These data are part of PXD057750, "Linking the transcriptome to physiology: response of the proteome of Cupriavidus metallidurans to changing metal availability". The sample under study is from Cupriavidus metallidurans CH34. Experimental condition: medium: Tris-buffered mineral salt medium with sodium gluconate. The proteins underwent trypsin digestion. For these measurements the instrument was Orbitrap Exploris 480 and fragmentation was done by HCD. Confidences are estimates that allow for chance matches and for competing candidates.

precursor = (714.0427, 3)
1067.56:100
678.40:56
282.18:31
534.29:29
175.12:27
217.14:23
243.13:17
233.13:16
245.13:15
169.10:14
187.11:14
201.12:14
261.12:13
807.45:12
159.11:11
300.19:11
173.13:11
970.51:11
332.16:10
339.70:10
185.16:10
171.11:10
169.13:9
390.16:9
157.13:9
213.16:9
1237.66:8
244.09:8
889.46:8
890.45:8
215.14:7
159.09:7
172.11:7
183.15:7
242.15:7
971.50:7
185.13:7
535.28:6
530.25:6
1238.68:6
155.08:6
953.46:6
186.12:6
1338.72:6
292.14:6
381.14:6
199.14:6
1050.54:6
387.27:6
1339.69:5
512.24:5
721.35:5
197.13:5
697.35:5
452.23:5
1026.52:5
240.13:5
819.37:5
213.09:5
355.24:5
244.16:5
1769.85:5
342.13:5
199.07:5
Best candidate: VSLMLEETGLPYEPH[Carbamidomethyl]LVR
Estimated probability: 0.75
Measured neutral mass: 2139.106 Da
Matched peaks: a2 159.11 | b2-H2O 169.10 | GL internal 171.11 | SL-CO internal 173.13 | y1 175.12 | LV-CO internal 185.16 | b2 187.11 | SL internal 201.12 | LV internal 213.16 | LE-CO internal 215.14 | LM-CO internal 217.14 | PY-CO internal 233.13 | LE internal 243.13 | LM internal 245.13 | PY internal 261.12 | b3-H2O 282.18 | PH[Carbamidomethyl] internal 292.14 | b3 300.19 | SLM internal 332.16 | y5 2+ 339.70 | y3 387.27 | PYE internal 390.16 | y8 2+ 534.29 | y5 678.40 | y6 807.45 | y7 970.51 | y8-NH3 1050.54 | y8 1067.56 | y10 1237.66 | y11 1338.72